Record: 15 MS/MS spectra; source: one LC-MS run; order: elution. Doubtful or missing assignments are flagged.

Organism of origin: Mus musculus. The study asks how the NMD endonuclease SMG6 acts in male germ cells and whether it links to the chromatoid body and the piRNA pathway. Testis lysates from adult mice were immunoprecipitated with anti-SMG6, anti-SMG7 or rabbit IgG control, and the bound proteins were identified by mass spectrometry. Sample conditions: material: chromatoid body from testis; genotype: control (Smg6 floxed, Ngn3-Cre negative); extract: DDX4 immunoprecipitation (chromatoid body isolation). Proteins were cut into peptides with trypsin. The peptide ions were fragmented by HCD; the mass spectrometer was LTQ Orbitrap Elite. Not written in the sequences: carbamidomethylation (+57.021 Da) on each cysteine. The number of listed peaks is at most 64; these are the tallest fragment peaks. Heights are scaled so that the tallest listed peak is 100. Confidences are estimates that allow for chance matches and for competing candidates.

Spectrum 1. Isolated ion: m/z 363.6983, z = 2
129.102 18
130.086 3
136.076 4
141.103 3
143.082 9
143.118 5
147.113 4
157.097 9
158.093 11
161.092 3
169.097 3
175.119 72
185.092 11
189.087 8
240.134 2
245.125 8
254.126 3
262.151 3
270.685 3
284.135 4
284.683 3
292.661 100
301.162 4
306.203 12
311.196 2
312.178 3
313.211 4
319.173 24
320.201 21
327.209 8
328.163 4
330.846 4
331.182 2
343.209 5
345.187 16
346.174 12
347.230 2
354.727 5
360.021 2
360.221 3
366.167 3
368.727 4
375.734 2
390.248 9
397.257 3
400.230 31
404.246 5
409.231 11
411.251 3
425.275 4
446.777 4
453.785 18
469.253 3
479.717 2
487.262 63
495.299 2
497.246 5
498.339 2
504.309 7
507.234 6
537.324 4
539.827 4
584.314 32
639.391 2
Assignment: no reliable match

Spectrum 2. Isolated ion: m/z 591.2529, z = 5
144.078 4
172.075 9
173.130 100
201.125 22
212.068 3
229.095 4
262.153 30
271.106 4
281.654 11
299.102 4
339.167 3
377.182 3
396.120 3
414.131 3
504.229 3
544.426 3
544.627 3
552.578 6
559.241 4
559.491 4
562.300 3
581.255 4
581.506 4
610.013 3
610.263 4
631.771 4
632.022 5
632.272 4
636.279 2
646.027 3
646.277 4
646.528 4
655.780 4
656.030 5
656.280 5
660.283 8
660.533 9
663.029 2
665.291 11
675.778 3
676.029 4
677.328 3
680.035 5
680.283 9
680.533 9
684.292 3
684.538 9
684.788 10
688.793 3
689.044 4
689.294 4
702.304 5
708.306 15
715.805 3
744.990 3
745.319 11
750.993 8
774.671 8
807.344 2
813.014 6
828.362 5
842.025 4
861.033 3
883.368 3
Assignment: SLNGGSDAQESNHPQHNGDSNEDGKDSR (99%)
Monoisotopic mass: 2951.2262 Da
Backbone bonds with an ion: 16 of 27
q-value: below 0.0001
Taxon: Mus musculus
Annotated peaks:
144.078 4 internal NG-CO
172.075 9 internal NG
173.130 100 a2
201.125 22 b2
212.068 3 n/a
229.095 4 internal NGG
262.153 30 y2
271.106 4 n/a
281.654 11 y5^2+
299.102 4 n/a
339.167 3 y6^2+
377.182 3 y3
396.120 3 n/a
414.131 3 n/a
504.229 3 y9^2+
544.426 3 n/a
544.627 3 n/a
552.578 6 y15^3+
559.241 4 n/a
559.491 4 n/a
562.300 3 y5
581.255 4 n/a
581.506 4 n/a
610.013 3 n/a
610.263 4 n/a
631.771 4 n/a
632.022 5 n/a
632.272 4 n/a
636.279 2 y17^3+
646.027 3 n/a
646.277 4 n/a
646.528 4 n/a
655.780 4 n/a
656.030 5 n/a
656.280 5 n/a
660.283 8 n/a
660.533 9 n/a
663.029 2 n/a
665.291 11 y18^3+
675.778 3 n/a
676.029 4 n/a
677.328 3 y6
680.035 5 n/a
680.283 9 n/a
680.533 9 n/a
684.292 3 n/a
684.538 9 n/a
684.788 10 n/a
688.793 3 n/a
689.044 4 n/a
689.294 4 b14-NH3^2+
702.304 5 n/a
708.306 15 y19^3+
715.805 3 y13^2+
744.990 3 n/a
745.319 11 n/a
750.993 8 y20^3+
774.671 8 y21^3+
807.344 2 n/a
813.014 6 y22^3+
828.362 5 y15^2+
842.025 4 y23^3+
861.033 3 y24^3+
883.368 3 n/a

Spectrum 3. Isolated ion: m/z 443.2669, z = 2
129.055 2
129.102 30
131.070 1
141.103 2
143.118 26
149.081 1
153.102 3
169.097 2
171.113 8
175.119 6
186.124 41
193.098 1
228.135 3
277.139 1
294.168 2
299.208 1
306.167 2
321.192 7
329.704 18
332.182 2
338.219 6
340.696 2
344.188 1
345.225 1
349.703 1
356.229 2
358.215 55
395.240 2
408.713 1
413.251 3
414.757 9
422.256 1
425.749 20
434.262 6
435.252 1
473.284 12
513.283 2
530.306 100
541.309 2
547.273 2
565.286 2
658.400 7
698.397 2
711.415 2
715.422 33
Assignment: no confident match

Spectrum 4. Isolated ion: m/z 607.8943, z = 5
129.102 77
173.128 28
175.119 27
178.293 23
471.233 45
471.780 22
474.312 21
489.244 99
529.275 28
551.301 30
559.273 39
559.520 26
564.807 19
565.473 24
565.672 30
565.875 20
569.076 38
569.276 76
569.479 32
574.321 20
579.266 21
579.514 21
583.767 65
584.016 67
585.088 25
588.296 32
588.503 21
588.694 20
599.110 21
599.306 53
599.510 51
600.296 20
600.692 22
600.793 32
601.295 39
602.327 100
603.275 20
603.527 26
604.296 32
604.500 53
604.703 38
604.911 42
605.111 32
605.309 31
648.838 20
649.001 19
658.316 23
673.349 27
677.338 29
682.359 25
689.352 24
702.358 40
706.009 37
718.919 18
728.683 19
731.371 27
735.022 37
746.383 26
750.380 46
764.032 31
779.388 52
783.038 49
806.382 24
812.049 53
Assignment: no reliable match

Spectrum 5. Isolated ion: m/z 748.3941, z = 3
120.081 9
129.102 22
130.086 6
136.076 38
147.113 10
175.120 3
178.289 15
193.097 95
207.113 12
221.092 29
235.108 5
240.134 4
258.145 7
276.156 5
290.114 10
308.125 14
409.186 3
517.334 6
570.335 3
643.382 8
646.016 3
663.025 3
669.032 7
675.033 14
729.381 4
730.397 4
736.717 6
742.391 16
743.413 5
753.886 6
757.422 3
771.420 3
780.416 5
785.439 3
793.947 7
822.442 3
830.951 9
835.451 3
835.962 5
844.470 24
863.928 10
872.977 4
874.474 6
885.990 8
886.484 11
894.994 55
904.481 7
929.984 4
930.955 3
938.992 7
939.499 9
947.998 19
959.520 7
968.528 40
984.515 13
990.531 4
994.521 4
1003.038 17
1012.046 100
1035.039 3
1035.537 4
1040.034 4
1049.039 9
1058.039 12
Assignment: unknown

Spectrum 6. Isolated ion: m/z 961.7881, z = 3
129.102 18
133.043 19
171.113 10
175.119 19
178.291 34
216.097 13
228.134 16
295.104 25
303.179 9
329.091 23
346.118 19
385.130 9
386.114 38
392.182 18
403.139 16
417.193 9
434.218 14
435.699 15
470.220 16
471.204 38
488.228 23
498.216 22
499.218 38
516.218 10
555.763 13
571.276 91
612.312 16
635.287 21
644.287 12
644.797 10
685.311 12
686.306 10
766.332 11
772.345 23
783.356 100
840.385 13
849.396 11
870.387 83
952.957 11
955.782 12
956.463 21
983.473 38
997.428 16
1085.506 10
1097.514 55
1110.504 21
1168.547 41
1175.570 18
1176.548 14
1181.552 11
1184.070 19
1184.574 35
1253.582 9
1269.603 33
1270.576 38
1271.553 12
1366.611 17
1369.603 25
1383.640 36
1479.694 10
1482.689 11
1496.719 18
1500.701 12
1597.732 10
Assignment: not identified
Several fragments fit a peptide of similar m/z: QGCGIPTHYICVLNTANLSPDHMQR (3+, m/z 961.45): 175.119 = y1 | 303.179 = y2 | 346.118 = b3 | 403.139 = b4 | 434.218 = y3 | 571.276 = y4 | 686.306 = y5 | 783.356 = y6 | 870.387 = y7 | 983.473 = y8 | 1097.514 = y9 | 1168.547 = y10 | 1269.603 = y11 | 1383.640 = y12 | 1496.719 = y13

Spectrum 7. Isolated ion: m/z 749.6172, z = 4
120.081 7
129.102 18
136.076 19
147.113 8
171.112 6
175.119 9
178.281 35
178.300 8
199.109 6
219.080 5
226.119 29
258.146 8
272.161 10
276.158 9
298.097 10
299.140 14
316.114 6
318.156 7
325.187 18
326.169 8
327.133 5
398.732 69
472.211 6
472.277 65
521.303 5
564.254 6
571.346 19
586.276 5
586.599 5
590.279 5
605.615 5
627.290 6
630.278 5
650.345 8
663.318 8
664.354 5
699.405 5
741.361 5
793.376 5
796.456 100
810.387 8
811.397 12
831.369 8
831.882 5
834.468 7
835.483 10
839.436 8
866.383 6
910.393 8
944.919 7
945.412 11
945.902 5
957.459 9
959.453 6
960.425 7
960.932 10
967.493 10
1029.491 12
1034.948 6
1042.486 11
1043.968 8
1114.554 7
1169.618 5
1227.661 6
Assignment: TPHCFLTGHGAEKFAEDMGIPQVPVEK (90%)
Monoisotopic mass: 2994.4368 Da
Backbone bonds with an ion: 9 of 26
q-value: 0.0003
Taxon: Mus musculus
Annotated peaks:
120.081 7 imm(F)
129.102 18 y1-H2O
136.076 19 n/a
147.113 8 y1
171.112 6 a2
175.119 9 n/a
178.281 35 n/a
178.300 8 n/a
199.109 6 b2
219.080 5 n/a
226.119 29 internal PQ
258.146 8 y2-H2O
272.161 10 internal LTG
276.158 9 y2
298.097 10 internal HC
299.140 14 n/a
316.114 6 internal AED
318.156 7 b3-H2O
325.187 18 internal PQV
326.169 8 internal PVE
327.133 5 n/a
398.732 69 y7^2+
472.211 6 n/a
472.277 65 y4
521.303 5 n/a
564.254 6 n/a
571.346 19 y5
586.276 5 n/a
586.599 5 n/a
590.279 5 b11^2+
605.615 5 n/a
627.290 6 n/a
630.278 5 n/a
650.345 8 n/a
663.318 8 n/a
664.354 5 n/a
699.405 5 y6
741.361 5 n/a
793.376 5 n/a
796.456 100 y7
810.387 8 n/a
811.397 12 n/a
831.369 8 n/a
831.882 5 n/a
834.468 7 n/a
835.483 10 n/a
839.436 8 n/a
866.383 6 n/a
910.393 8 n/a
944.919 7 n/a
945.412 11 n/a
945.902 5 n/a
957.459 9 n/a
959.453 6 n/a
960.425 7 n/a
960.932 10 n/a
967.493 10 n/a
1029.491 12 n/a
1034.948 6 b19-H2O^2+
1042.486 11 n/a
1043.968 8 b19^2+
1114.554 7 n/a
1169.618 5 n/a
1227.661 6 n/a

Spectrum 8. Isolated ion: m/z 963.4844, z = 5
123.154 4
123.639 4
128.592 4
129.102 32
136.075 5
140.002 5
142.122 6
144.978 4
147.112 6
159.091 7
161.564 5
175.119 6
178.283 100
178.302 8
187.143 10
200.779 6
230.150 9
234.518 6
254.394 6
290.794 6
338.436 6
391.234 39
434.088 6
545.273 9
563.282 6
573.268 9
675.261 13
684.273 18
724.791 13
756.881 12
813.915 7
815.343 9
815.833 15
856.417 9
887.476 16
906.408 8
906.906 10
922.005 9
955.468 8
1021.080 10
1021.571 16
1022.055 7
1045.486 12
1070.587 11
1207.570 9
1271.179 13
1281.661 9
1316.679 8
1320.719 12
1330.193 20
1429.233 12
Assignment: no confident match

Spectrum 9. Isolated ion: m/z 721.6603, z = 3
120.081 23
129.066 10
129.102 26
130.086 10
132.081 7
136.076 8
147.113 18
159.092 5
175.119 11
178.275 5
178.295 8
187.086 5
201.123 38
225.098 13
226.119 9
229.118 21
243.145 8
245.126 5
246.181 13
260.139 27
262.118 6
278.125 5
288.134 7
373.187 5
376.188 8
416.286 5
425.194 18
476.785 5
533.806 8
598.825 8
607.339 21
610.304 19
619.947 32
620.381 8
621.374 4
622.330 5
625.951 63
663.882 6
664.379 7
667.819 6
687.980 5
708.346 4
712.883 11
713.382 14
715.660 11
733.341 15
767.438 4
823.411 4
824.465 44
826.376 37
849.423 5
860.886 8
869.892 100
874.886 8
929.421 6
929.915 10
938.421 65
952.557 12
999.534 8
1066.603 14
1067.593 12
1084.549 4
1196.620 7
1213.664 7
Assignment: TWHSWMDNIRDWCISR (90%)
Monoisotopic mass: 2161.9574 Da
Backbone bonds with an ion: 8 of 15
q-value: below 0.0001
Taxon: Mus musculus
Annotated peaks:
120.081 23 n/a
129.066 10 n/a
129.102 26 n/a
130.086 10 n/a
132.081 7 n/a
136.076 8 n/a
147.113 18 n/a
159.092 5 imm(W)
175.119 11 y1
178.275 5 n/a
178.295 8 n/a
187.086 5 n/a
201.123 38 n/a
225.098 13 n/a
226.119 9 n/a
229.118 21 n/a
243.145 8 n/a
245.126 5 y2-NH3
246.181 13 n/a
260.139 27 a2
262.118 6 n/a
278.125 5 n/a
288.134 7 b2
373.187 5 n/a
376.188 8 n/a
416.286 5 n/a
425.194 18 b3
476.785 5 n/a
533.806 8 n/a
598.825 8 n/a
607.339 21 n/a
610.304 19 y9^2+
619.947 32 n/a
620.381 8 n/a
621.374 4 n/a
622.330 5 n/a
625.951 63 y14^3+
663.882 6 n/a
664.379 7 n/a
667.819 6 y10^2+
687.980 5 y15^3+
708.346 4 n/a
712.883 11 n/a
713.382 14 n/a
715.660 11 prec-H2O^3+
733.341 15 y11^2+
767.438 4 n/a
823.411 4 n/a
824.465 44 n/a
826.376 37 y12^2+
849.423 5 n/a
860.886 8 y13-H2O^2+
869.892 100 y13^2+
874.886 8 n/a
929.421 6 y14-H2O^2+
929.915 10 y14-NH3^2+
938.421 65 y14^2+
952.557 12 n/a
999.534 8 n/a
1066.603 14 n/a
1067.593 12 n/a
1084.549 4 n/a
1196.620 7 n/a
1213.664 7 n/a

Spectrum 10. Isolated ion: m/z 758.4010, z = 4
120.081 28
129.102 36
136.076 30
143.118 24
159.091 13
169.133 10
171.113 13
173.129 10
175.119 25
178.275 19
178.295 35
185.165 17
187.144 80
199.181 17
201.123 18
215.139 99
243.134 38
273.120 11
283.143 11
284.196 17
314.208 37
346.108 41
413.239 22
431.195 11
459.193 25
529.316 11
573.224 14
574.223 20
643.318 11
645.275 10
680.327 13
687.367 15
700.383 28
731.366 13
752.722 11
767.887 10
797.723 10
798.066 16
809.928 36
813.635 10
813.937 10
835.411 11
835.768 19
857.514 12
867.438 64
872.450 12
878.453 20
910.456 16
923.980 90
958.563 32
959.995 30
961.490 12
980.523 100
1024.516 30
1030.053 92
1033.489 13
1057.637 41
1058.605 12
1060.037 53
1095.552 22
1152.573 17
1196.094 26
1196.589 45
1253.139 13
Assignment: unassigned

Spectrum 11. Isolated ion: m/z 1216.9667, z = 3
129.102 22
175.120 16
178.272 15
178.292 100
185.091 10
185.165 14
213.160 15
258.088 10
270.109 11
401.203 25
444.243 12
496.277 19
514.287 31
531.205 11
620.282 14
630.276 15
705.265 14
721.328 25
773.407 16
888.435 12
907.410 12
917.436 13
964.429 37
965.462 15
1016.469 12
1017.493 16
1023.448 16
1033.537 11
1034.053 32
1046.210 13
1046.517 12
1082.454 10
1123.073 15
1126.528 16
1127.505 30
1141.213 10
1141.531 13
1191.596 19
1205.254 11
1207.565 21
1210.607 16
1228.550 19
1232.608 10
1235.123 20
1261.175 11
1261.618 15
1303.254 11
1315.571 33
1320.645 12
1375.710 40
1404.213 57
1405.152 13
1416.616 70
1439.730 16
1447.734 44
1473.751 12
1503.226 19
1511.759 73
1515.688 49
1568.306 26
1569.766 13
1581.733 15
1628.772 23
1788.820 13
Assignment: ALDTLIQSGPALSHLVSQTAAQVGRPQAPMGSYQR (90%)
Monoisotopic mass: 3647.8842 Da
Backbone bonds with an ion: 10 of 34
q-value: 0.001
Taxon: Mus musculus
Annotated peaks:
129.102 22 n/a
175.120 16 y1
178.272 15 n/a
178.292 100 n/a
185.091 10 n/a
185.165 14 n/a
213.160 15 n/a
258.088 10 n/a
270.109 11 n/a
401.203 25 b4
444.243 12 n/a
496.277 19 b5-H2O
514.287 31 b5
531.205 11 n/a
620.282 14 n/a
630.276 15 n/a
705.265 14 n/a
721.328 25 n/a
773.407 16 n/a
888.435 12 n/a
907.410 12 n/a
917.436 13 n/a
964.429 37 n/a
965.462 15 n/a
1016.469 12 n/a
1017.493 16 n/a
1023.448 16 n/a
1033.537 11 n/a
1034.053 32 n/a
1046.210 13 n/a
1046.517 12 n/a
1082.454 10 n/a
1123.073 15 y21^2+
1126.528 16 n/a
1127.505 30 n/a
1141.213 10 n/a
1141.531 13 n/a
1191.596 19 y22^2+
1205.254 11 n/a
1207.565 21 n/a
1210.607 16 n/a
1228.550 19 n/a
1232.608 10 n/a
1235.123 20 y23^2+
1261.175 11 n/a
1261.618 15 n/a
1303.254 11 n/a
1315.571 33 n/a
1320.645 12 n/a
1375.710 40 y26^2+
1404.213 57 y27^2+
1405.152 13 n/a
1416.616 70 n/a
1439.730 16 n/a
1447.734 44 y28^2+
1473.751 12 n/a
1503.226 19 n/a
1511.759 73 y29^2+
1515.688 49 n/a
1568.306 26 y30^2+
1569.766 13 n/a
1581.733 15 n/a
1628.772 23 y15-NH3
1788.820 13 n/a

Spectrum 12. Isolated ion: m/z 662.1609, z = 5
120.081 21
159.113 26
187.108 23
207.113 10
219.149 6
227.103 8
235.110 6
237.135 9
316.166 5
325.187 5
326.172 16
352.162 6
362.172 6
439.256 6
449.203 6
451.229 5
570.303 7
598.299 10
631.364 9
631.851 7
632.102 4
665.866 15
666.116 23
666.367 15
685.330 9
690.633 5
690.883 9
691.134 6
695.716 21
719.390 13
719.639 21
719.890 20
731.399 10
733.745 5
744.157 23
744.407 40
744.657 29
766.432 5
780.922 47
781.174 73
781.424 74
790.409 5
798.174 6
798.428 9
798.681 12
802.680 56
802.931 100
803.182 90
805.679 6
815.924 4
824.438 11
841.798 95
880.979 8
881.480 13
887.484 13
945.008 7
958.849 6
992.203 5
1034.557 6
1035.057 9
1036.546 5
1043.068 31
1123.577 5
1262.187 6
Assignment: VSFVDVHPEVIPVQLWGLVGQRREEYVR (90%)
Monoisotopic mass: 3305.7673 Da
Backbone bonds with an ion: 10 of 27
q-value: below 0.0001
Taxon: Mus musculus
Annotated peaks:
120.081 21 imm(F)
159.113 26 a2
187.108 23 b2
207.113 10 n/a
219.149 6 n/a
227.103 8 n/a
235.110 6 n/a
237.135 9 n/a
316.166 5 b3-H2O
325.187 5 internal PVQ
326.172 16 internal PEV
352.162 6 internal DVH
362.172 6 internal FVD
439.256 6 internal PEVI
449.203 6 internal SFVD
451.229 5 internal VDVH
570.303 7 n/a
598.299 10 n/a
631.364 9 n/a
631.851 7 n/a
632.102 4 n/a
665.866 15 n/a
666.116 23 n/a
666.367 15 n/a
685.330 9 n/a
690.633 5 n/a
690.883 9 n/a
691.134 6 n/a
695.716 21 y17^3+
719.390 13 n/a
719.639 21 n/a
719.890 20 n/a
731.399 10 y12^2+
733.745 5 n/a
744.157 23 n/a
744.407 40 n/a
744.657 29 n/a
766.432 5 y19^3+
780.922 47 n/a
781.174 73 n/a
781.424 74 n/a
790.409 5 n/a
798.174 6 n/a
798.428 9 n/a
798.681 12 n/a
802.680 56 n/a
802.931 100 n/a
803.182 90 n/a
805.679 6 n/a
815.924 4 y13-NH3^2+
824.438 11 y13^2+
841.798 95 y21^3+
880.979 8 y14^2+
881.480 13 y14^2+ M+1
887.484 13 y22^3+
945.008 7 y15^2+
958.849 6 y24^3+
992.203 5 n/a
1034.557 6 y17-NH3^2+
1035.057 9 y17-NH3^2+ M+1
1036.546 5 n/a
1043.068 31 y17^2+
1123.577 5 n/a
1262.187 6 y21^2+

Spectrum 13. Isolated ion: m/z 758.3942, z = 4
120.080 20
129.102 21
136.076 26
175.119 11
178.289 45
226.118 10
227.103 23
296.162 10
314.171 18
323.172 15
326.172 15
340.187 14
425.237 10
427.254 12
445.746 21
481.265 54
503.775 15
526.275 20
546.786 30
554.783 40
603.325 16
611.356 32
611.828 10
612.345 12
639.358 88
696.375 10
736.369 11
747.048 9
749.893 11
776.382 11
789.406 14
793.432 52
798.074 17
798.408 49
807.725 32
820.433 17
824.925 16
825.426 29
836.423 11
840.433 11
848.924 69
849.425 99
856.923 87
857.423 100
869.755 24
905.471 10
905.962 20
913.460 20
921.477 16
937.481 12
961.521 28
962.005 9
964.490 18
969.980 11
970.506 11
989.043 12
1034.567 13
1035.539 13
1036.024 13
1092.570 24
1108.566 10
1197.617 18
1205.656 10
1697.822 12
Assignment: RGPGGTLPGPAM(ox)LIPELCYLTGLTDKMR (85%)
Monoisotopic mass: 3029.5501 Da
Backbone bonds with an ion: 12 of 27
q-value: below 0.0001
Taxon: Mus musculus
Annotated peaks:
120.080 20 n/a
129.102 21 n/a
136.076 26 imm(Y)
175.119 11 y1
178.289 45 n/a
226.118 10 internal GPA
227.103 23 n/a
296.162 10 n/a
314.171 18 n/a
323.172 15 internal PGPA
326.172 15 n/a
340.187 14 internal IPE
425.237 10 n/a
427.254 12 n/a
445.746 21 b10^2+
481.265 54 b11^2+
503.775 15 n/a
526.275 20 b6
546.786 30 n/a
554.783 40 b12^2+
603.325 16 n/a
611.356 32 n/a
611.828 10 n/a
612.345 12 n/a
639.358 88 b7
696.375 10 n/a
736.369 11 n/a
747.048 9 n/a
749.893 11 n/a
776.382 11 n/a
789.406 14 n/a
793.432 52 b9
798.074 17 y21^3+
798.408 49 y21^3+ M+1
807.725 32 n/a
820.433 17 y7
824.925 16 n/a
825.426 29 n/a
836.423 11 n/a
840.433 11 n/a
848.924 69 y14^2+
849.425 99 y14^2+ M+1
856.923 87 n/a
857.423 100 n/a
869.755 24 n/a
905.471 10 y15^2+
905.962 20 n/a
913.460 20 n/a
921.477 16 y8
937.481 12 n/a
961.521 28 b11
962.005 9 y16^2+
964.490 18 n/a
969.980 11 n/a
970.506 11 n/a
989.043 12 n/a
1034.567 13 y9
1035.539 13 n/a
1036.024 13 n/a
1092.570 24 n/a
1108.566 10 b12
1197.617 18 n/a
1205.656 10 n/a
1697.822 12 n/a

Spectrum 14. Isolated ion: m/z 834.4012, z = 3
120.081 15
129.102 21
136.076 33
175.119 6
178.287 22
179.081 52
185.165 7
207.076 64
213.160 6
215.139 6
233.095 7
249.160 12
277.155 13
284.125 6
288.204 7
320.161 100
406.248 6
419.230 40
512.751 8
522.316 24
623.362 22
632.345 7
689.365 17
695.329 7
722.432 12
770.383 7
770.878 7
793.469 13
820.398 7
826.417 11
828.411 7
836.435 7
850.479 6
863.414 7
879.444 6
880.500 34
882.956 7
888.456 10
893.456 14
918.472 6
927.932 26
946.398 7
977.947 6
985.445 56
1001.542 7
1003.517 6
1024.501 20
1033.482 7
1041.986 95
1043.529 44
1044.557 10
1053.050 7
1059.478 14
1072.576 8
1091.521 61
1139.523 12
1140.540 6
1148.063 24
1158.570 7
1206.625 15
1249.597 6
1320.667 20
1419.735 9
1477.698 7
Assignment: none found
Several fragments fit a peptide of similar m/z: GKNQAFLELATEEAAITMVNYYSAVTPHLR (4+, m/z 835.18): 175.119 = y1 | 288.204 = y2 | 522.316 = y4 | 623.362 = y5 | 722.432 = y6 | 793.469 = y7 | 880.500 = y8 | 888.456 = b8 | 1001.542 = b9 | 1072.576 = b10 | 1206.625 = y10 | 1320.667 = y11 | 1419.735 = y12

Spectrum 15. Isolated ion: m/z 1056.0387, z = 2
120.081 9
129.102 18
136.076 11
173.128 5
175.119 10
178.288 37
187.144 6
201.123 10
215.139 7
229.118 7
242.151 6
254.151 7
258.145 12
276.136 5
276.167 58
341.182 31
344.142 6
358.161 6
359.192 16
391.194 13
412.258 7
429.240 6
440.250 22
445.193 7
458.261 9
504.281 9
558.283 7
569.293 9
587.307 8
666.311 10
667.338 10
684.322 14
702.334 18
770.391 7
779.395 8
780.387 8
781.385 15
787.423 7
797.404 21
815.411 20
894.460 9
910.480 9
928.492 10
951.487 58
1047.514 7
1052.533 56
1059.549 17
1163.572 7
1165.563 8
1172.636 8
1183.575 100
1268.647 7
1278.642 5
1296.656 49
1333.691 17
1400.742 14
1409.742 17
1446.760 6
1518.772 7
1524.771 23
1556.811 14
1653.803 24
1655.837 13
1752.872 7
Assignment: SGLTVEDLIMTGINYLDTR (99%)
Monoisotopic mass: 2110.0616 Da
Backbone bonds with an ion: 16 of 18
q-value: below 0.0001
Taxon: Mus musculus
Annotated peaks:
120.081 9 n/a
129.102 18 n/a
136.076 11 imm(Y)
173.128 5 internal TV-CO
175.119 10 y1
178.288 37 n/a
187.144 6 internal LT-CO
201.123 10 internal TV
215.139 7 internal LT
229.118 7 internal VE
242.151 6 n/a
254.151 7 n/a
258.145 12 b3
276.136 5 n/a
276.167 58 y2
341.182 31 b4-H2O
344.142 6 n/a
358.161 6 internal EDL
359.192 16 b4
391.194 13 y3
412.258 7 n/a
429.240 6 n/a
440.250 22 b5-H2O
445.193 7 internal TVED
458.261 9 b5
504.281 9 y4
558.283 7 n/a
569.293 9 b6-H2O
587.307 8 b6
666.311 10 n/a
667.338 10 y5
684.322 14 b7-H2O
702.334 18 b7
770.391 7 n/a
779.395 8 n/a
780.387 8 n/a
781.385 15 y6
787.423 7 a8
797.404 21 b8-H2O
815.411 20 b8
894.460 9 y7
910.480 9 b9-H2O
928.492 10 b9
951.487 58 y8
1047.514 7 prec-NH3^2+
1052.533 56 y9
1059.549 17 b10
1163.572 7 n/a
1165.563 8 y10-H2O
1172.636 8 n/a
1183.575 100 y10
1268.647 7 n/a
1278.642 5 y11-H2O
1296.656 49 y11
1333.691 17 n/a
1400.742 14 n/a
1409.742 17 y12
1446.760 6 n/a
1518.772 7 n/a
1524.771 23 y13
1556.811 14 n/a
1653.803 24 y14
1655.837 13 n/a
1752.872 7 y15